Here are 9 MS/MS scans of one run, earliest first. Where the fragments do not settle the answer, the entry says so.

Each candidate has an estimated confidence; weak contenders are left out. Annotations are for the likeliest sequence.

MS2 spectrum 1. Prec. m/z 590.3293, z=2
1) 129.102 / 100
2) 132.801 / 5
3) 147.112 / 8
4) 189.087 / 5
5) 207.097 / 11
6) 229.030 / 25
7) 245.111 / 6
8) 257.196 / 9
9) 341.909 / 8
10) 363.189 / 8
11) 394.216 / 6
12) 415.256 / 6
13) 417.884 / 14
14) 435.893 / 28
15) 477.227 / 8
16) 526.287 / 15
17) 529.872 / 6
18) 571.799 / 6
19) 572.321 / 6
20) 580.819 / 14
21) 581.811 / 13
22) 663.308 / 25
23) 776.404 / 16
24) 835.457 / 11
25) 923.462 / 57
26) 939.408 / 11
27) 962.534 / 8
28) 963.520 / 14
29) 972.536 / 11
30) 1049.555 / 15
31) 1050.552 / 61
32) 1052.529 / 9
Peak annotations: y1+ (147.112) | y3+ (363.189) | y4+ (477.227) | y5+ (663.308) | y6+ (776.404) | y7+ (923.462) | y8++ (526.287) | b2+ (257.196) | y1-H2O+ (129.102) | p-NH3++ (581.811)
Proposed sequence: KKFIWNSEK
Certainty: near certain

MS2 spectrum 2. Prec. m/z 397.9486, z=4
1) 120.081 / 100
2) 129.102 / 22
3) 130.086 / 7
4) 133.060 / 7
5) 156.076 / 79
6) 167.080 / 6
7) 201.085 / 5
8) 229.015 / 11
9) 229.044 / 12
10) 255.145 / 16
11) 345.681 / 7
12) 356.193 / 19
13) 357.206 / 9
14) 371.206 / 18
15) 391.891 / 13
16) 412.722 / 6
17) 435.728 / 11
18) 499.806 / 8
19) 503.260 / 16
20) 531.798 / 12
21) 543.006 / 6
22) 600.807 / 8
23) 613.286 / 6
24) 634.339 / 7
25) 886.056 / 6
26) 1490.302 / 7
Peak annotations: y1+ (156.076) | y2+ (255.145) | y3+ (356.193) | y4+ (503.260) | b2++ (129.102) | b6++ (371.206) | b7++ (435.728) | internal EA (201.085) | F immonium (120.081)
Proposed sequence: KKHEAFETDFTVH
Certainty: near certain

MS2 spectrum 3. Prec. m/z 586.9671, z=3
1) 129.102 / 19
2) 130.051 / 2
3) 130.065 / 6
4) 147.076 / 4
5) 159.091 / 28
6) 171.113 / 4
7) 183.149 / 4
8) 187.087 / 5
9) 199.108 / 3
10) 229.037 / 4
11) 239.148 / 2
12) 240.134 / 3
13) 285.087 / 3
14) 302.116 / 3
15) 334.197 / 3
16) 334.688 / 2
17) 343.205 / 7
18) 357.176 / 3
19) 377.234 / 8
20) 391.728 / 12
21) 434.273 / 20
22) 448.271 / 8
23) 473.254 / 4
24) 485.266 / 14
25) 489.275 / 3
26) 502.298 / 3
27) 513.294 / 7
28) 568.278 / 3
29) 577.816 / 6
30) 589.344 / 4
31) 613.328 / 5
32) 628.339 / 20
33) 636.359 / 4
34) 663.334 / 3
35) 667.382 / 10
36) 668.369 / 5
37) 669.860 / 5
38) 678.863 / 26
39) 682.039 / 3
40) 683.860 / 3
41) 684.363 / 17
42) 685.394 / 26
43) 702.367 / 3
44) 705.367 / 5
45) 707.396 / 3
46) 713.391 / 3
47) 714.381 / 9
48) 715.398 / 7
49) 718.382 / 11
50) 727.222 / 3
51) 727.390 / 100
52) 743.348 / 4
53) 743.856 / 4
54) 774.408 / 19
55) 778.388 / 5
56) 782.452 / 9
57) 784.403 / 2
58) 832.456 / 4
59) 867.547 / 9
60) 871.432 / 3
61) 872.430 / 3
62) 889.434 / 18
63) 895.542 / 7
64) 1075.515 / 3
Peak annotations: y4+ (489.275) | y7+ (774.408) | y8+ (889.434) | y9+ (1075.515) | b4+ (485.266) | b5+ (613.328) | b6+ (684.363) | y8-H2O+ (871.432) | y13-NH3++ (743.348) | b2-H2O+ (239.148) | b2-NH3+ (240.134) | internal QEV (357.176) | W immonium (159.091) | y13-NH3++ 13C (743.856)
Proposed sequence: KQEVQAWDGEVRQVS
Certainty: very likely

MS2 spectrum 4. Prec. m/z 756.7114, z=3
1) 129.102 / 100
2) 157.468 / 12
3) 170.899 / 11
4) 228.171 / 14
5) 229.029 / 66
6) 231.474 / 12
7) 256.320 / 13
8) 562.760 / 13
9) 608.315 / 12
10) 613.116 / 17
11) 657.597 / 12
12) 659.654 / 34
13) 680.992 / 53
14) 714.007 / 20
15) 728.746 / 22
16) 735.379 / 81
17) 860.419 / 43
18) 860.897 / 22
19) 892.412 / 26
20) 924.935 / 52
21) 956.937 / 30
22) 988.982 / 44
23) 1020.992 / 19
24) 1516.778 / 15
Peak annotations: y10++ (562.760) | y16++ (892.412) | y17++ (956.937) | y18++ (1020.992) | y18+++ (680.992) | b2+ (228.171) | b11++ (608.315) | y16-CH4SO++ (860.419) | y17-CH4SO++ (924.935) | y18-CH4SO++ (988.982) | p-CH4SO+++ (735.379)
Proposed sequence: KVKEGM(+15.99)NIVEAMERFGSRNG
Certainty: likely
Lower-ranked matches: KVKEGMNIVEAM(+15.99)ERFGSRNG (long shot)
Too few site-determining ions to place the modification firmly.

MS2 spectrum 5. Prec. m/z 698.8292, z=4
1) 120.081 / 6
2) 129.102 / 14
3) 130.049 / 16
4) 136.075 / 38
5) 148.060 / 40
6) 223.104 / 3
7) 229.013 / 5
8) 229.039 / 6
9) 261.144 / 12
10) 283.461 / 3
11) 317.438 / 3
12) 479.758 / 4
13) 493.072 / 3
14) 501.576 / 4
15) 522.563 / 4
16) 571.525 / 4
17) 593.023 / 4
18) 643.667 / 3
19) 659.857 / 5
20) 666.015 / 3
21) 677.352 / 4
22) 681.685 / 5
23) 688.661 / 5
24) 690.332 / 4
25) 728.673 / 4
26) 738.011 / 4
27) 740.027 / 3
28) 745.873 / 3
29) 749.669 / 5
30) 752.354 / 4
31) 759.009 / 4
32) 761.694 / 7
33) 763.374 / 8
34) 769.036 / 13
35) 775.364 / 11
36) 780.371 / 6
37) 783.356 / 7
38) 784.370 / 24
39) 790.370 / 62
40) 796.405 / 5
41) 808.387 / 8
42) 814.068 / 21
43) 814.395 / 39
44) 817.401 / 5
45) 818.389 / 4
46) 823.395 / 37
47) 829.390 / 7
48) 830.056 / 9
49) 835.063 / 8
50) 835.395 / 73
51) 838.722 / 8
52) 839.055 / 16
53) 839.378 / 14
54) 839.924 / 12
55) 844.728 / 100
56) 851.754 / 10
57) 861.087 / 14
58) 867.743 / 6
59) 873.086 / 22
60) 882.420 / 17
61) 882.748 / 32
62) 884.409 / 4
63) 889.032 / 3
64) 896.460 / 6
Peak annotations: y1+ (148.060) | y2+ (261.144) | b8++ (479.758) | b13++ (783.356) | b17+++ (688.661) | b20+++ (790.370) | b21+++ (844.728) | b22+++ (882.420) | y1-H2O+ (130.049) | F immonium (120.081) | Y immonium (136.075) | b22+++ 13C (882.748)
Proposed sequence: KETRASERAEMM(+15.99)ELNDRFASYIE
Certainty: toss-up
Lower-ranked matches: KETRASERAEM(+15.99)MELNDRFASYIE (toss-up)
Too few site-determining ions to place the modification firmly.

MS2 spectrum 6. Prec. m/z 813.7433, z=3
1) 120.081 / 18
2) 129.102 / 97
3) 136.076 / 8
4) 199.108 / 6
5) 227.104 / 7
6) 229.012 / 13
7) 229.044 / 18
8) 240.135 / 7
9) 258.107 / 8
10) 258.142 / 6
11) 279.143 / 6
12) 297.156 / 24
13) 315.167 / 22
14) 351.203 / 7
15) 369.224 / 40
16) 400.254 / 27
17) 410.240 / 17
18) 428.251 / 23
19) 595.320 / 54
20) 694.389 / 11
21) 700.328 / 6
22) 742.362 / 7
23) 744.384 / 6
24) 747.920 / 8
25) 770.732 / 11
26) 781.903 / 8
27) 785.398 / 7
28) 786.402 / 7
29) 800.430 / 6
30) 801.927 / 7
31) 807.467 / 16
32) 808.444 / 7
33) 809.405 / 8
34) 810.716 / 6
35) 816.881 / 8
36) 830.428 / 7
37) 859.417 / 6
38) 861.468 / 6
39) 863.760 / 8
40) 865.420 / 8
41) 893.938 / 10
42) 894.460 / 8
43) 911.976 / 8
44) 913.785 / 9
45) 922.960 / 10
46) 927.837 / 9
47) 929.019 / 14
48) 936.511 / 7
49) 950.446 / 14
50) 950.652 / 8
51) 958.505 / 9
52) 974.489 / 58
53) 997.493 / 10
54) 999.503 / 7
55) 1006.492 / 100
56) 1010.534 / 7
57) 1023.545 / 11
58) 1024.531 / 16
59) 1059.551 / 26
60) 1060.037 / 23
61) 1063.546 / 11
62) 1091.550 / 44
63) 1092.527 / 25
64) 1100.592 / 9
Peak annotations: y3+ (369.224) | y5+ (595.320) | y6+ (694.389) | y7+ (807.467) | y8+ (936.511) | y9+ (1023.545) | y18++ (1006.492) | y20++ (1091.550) | y21+++ (770.732) | b2+ (258.142) | b3+ (315.167) | b4+ (428.251) | b15++ (816.881) | b17++ (922.960) | y18-CH4SO++ (974.489) | y18-H2O++ (997.493) | y20-CH4SO++ (1059.551) | b2-H2O+ (240.135) | b3-H2O+ (297.156) | b4-H2O+ (410.240) | b8-NH3+ (894.460) | b13-NH3++ (700.328) | a4+ (400.254) | internal PE-CO (199.108) | internal PE (227.104) | internal DAA (258.107)
Proposed sequence: (+42.01)-SKGLPETRTDAAM(+15.99)SELVPEPRP
Certainty: very likely

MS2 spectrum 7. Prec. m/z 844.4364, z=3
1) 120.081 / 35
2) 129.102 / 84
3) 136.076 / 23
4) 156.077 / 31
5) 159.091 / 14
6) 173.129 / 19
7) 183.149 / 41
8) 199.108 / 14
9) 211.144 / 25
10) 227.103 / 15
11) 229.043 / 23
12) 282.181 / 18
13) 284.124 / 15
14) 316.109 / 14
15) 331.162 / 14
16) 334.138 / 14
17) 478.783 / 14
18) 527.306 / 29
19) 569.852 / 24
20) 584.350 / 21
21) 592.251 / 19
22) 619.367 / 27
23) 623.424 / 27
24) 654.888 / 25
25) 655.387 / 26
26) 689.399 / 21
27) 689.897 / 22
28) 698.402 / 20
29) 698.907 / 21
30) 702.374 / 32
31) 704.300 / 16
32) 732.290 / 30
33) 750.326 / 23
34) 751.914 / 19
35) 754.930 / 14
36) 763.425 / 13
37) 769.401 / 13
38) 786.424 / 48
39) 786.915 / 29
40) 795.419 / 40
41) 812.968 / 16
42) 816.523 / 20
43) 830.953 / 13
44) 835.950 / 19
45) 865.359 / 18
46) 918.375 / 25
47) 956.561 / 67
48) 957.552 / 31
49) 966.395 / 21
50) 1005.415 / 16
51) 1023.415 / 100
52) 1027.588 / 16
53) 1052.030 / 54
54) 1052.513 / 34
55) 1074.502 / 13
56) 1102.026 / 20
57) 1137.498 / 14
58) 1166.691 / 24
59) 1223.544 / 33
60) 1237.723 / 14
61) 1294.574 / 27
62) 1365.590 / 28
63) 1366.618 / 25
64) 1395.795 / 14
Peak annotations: y4+ (592.251) | y6+ (750.326) | y7+ (865.359) | y8+ (966.395) | y9+ (1023.415) | y11+ (1223.544) | y12+ (1294.574) | y13+ (1365.590) | b2++ (129.102) | b6+ (623.424) | b9+ (956.561) | b9++ (478.783) | b10++ (527.306) | b11+ (1166.691) | b12+ (1237.723) | b12++ (619.367) | b13++ (654.888) | b14+ (1395.795) | b14++ (698.402) | y9-H2O+ (1005.415) | y20-H2O++ (1052.030) | b14-H2O++ (689.399) | b14-NH3++ (689.897) | internal PL-CO (183.149) | internal EP-CO (199.108) | internal PL (211.144) | internal EP (227.103) | internal PIA (282.181) | internal GEP (284.124) | internal FGE (334.138) | F immonium (120.081) | Y immonium (136.076) | W immonium (159.091) | b13++ 13C (655.387) | b14++ 13C (698.907)
Proposed sequence: KKGPLVFGEPIAASLGTDGTHYWS
Certainty: near certain

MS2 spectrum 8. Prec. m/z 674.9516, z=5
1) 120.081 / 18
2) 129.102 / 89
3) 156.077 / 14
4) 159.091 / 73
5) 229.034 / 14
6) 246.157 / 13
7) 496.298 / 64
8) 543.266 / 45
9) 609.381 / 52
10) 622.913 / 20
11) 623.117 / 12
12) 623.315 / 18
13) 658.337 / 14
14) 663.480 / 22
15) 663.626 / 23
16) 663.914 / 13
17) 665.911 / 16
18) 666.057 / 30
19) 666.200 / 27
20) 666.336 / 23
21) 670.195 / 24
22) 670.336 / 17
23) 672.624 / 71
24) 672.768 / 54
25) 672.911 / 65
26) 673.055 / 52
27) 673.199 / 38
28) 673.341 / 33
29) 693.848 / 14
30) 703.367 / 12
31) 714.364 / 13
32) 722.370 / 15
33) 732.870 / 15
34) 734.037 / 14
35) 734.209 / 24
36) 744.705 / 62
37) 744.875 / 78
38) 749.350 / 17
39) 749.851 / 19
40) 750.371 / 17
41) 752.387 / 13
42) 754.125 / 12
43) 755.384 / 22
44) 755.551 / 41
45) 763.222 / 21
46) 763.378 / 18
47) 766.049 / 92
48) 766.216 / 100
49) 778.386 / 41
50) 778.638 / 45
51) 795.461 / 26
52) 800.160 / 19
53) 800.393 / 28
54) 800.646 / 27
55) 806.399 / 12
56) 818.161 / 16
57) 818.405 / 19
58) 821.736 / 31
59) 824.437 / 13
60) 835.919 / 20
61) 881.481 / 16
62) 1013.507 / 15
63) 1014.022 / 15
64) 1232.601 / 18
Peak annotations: y1+ (156.077) | y4+ (496.298) | y5+ (609.381) | y6+ (795.461) | y12++ (749.350) | b15++ (824.437) | b22+++ (821.736) | b8-H2O+ (818.405) | W immonium (159.091) | y12++ 13C (749.851)
Proposed sequence: KYETSGIGEARVKEVLLDEDDDLWIALRH
Certainty: very likely

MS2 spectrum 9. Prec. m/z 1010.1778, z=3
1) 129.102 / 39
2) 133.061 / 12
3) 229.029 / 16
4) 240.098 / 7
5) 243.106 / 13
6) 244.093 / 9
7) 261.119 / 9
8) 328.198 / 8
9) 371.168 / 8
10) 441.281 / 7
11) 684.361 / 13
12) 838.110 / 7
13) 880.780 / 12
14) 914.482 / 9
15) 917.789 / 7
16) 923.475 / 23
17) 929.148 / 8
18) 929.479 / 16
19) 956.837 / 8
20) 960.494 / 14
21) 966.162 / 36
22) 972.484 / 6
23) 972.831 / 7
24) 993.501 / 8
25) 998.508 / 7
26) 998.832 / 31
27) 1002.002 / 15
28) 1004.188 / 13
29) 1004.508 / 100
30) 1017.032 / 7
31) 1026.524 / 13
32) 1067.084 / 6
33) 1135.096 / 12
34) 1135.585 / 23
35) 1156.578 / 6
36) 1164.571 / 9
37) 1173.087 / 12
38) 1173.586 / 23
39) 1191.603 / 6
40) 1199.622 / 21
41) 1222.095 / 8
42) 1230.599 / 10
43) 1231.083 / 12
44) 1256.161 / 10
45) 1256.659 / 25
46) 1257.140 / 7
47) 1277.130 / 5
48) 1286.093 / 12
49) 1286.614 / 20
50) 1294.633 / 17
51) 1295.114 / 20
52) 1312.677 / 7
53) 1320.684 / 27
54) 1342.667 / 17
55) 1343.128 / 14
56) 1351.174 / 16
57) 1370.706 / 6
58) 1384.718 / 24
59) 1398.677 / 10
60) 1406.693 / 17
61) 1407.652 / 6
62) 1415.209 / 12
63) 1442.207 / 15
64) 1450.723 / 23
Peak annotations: y1+ (133.061) | y2+ (261.119) | y16++ (1002.002) | y19++ (1173.087) | y20++ (1230.599) | y21++ (1294.633) | y22++ (1351.174) | y23++ (1415.209) | y24++ (1450.723) | b3+ (328.198) | b4+ (441.281) | b6+ (684.361) | b9+ (1026.524) | b17++ (1017.032) | b19++ (1135.096) | b20++ (1199.622) | b21++ (1256.161) | b22++ (1320.684) | b23++ (1384.718) | y2-NH3+ (244.093) | y3-H2O+ (371.168) | y16-NH3++ (993.501) | y19-NH3++ (1164.571) | y20-NH3++ (1222.095) | y22-NH3++ (1342.667) | y23-NH3++ (1406.693) | y24-NH3++ (1442.207) | b11-NH3+ (1312.677) | p-H2O+++ (1004.188) | p-NH3+++ (1004.508) | y19++ 13C (1173.586) | b21++ 13C (1256.659)
Proposed sequence: KAQLQDLNDRFASFIERVHELEQQN
Certainty: near certain

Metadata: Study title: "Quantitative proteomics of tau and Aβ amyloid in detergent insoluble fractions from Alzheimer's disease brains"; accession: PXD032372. Source species: Homo sapiens. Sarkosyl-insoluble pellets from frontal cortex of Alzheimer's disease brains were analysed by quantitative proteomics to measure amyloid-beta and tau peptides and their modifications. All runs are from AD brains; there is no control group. Sample conditions: material: frontal cortex; clinical group: Alzheimer's disease. The protein sample was treated with Lys-N for digestion. Which instrument and fragmentation? Orbitrap Eclipse and HCD.